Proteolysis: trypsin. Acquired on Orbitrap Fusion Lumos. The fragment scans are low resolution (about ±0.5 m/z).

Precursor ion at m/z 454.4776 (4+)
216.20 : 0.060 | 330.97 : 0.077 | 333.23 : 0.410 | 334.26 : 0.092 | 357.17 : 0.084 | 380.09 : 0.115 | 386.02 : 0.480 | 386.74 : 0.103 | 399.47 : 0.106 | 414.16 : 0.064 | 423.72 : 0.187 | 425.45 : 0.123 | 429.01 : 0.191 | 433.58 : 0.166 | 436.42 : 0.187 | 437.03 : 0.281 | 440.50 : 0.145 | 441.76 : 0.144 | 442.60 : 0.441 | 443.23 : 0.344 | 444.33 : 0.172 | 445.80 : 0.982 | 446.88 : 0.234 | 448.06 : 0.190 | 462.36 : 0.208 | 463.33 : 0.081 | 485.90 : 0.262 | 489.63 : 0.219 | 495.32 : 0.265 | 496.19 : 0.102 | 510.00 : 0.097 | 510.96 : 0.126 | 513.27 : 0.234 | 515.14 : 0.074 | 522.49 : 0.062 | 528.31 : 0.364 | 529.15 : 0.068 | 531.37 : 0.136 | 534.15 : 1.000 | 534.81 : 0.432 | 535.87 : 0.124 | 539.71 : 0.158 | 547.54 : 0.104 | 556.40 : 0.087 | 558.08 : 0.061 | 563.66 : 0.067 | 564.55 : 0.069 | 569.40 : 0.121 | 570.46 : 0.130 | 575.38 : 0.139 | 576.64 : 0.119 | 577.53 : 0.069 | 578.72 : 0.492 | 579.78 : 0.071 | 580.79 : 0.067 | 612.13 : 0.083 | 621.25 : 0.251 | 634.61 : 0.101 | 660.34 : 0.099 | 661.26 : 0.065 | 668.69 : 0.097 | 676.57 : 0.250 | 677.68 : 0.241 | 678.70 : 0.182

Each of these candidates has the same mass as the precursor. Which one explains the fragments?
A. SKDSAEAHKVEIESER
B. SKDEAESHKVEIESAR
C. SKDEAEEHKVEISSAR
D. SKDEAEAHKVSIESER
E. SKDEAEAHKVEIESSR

Best fit: B

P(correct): 0.99
Ions assigned: b2 at 216.20, y3 at 333.23, y10(3+) at 386.02, b8(2+) at 442.60, y4 at 462.36, y4+i at 463.33, b5-18 at 513.27, b5 at 531.37, y14(3+) at 534.15, y9(2+) at 534.81, b10(2+) at 556.40, y5 at 575.38, y10(2+) at 578.72, b6 at 660.34